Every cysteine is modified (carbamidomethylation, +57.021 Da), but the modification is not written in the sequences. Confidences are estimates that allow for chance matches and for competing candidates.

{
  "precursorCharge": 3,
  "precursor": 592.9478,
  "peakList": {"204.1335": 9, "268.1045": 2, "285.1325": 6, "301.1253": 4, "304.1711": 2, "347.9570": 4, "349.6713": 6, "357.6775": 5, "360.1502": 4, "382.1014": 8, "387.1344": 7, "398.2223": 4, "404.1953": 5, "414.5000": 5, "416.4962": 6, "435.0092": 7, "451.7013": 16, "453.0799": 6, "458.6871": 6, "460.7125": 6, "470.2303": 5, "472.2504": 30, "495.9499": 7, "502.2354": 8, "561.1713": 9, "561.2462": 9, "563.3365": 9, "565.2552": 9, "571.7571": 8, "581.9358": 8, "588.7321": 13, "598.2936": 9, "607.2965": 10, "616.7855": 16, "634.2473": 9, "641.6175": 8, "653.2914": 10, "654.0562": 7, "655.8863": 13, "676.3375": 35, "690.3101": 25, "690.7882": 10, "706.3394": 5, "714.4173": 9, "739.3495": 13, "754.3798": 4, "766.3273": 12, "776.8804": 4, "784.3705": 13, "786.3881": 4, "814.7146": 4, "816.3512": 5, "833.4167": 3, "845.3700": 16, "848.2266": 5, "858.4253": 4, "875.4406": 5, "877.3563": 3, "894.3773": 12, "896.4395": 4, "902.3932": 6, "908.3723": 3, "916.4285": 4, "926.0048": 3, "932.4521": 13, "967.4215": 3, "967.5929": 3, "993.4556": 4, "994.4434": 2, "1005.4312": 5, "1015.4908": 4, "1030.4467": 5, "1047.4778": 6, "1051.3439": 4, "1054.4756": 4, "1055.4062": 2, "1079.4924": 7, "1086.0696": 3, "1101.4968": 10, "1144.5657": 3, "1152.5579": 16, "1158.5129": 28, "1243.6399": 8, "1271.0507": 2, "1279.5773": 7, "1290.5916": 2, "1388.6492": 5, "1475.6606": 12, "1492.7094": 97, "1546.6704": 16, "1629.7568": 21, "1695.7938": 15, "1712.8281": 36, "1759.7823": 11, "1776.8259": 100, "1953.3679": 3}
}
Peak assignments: 472.2504 y4, 676.3375 y6 +GF, 875.4406 y8 +QA, 932.4521 y9 +G, 1079.4924 y10 +M(+15.99), 690.3101 y12^2 +YH, 1492.7094 y13 +I, 1629.7568 y14 +H, 285.1325 b2 +FH, 398.2223 b3 +I, 349.6713 b5^2 +YH, 845.3700 b6 +M(+15.99), 902.3932 b7 +G, 451.7013 b7^2, 1030.4467 b8 +Q, 1101.4968 b9 +A, 1158.5129 b10 +G, 653.2914 b11^2 +F, 858.4253 y8-NH3, 1015.4908 y10-CH4SO, 1152.5579 y11-CH4SO, 1475.6606 y13-NH3, 1776.8259 precursor, 561.2462 internal IYHM(+15.99)
Leading candidate: FHIYHM(+15.99)GQAGFPEAR (confidence 99%)
Mods: oxidation on M6
Chemical formula: C81H113N23O21S
Monoisotopic mass: 1775.8202 Da
Precursor error: +0.8 ppm
Matched intensity: 49%
Bond coverage: 10 of 14
Organism: Mus musculus
Measured neutral mass: 1775.822 Da

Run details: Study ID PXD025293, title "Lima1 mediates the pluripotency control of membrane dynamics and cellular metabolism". The biological material was derived from Mus musculus. Sample details: treatment: proximity-dependent biotinylation of Lima1 interactors; extract: anti-biotin antibody enrichment of biotinylated peptides. Digestion: trypsin. Spectra were acquired on timsTOF Pro. Processing: isotope clusters collapsed and converted to charge 1; other peaks left as measured.